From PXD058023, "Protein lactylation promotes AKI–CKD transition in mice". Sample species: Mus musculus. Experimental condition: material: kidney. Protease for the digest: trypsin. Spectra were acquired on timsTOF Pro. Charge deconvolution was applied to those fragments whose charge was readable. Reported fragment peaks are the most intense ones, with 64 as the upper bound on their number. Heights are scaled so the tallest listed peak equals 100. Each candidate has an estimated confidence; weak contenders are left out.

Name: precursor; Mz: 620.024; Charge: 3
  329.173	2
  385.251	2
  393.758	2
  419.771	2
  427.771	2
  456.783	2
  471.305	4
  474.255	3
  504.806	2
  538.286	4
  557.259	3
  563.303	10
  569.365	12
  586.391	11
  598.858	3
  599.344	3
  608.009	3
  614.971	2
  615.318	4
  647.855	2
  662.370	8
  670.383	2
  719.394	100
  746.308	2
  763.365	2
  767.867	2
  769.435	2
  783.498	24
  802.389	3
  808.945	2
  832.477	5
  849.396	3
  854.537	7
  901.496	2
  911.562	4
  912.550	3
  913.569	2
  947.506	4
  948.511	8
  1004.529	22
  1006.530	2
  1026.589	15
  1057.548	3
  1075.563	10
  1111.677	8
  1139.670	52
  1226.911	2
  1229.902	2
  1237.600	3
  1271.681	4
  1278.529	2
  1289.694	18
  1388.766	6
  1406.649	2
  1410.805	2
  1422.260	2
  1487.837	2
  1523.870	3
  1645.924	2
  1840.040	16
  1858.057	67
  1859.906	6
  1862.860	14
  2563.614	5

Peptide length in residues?
Length: 17 residues.

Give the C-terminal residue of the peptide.
The residue is lysine (K).

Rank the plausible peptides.
  KIEVVK[+86.0368]AGDLGVDLTSK, probability 90%

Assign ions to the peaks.
  427.771 b7++
  474.255 y9++
  538.286 y11++
  563.303 y5
  569.365 b5
  662.370 y6
  719.394 y7
  783.498 b6
  808.945 y15++
  832.477 y8
  854.537 b7
  911.562 b8
  947.506 y9
  1004.529 y10
  1026.589 b9
  1057.548 y11-H2O
  1075.563 y11
  1111.677 a10
  1139.670 b10
  1271.681 y12-H2O
  1289.694 y12
  1388.766 y13
  1487.837 y14
  1523.870 b14
  1858.057 precursor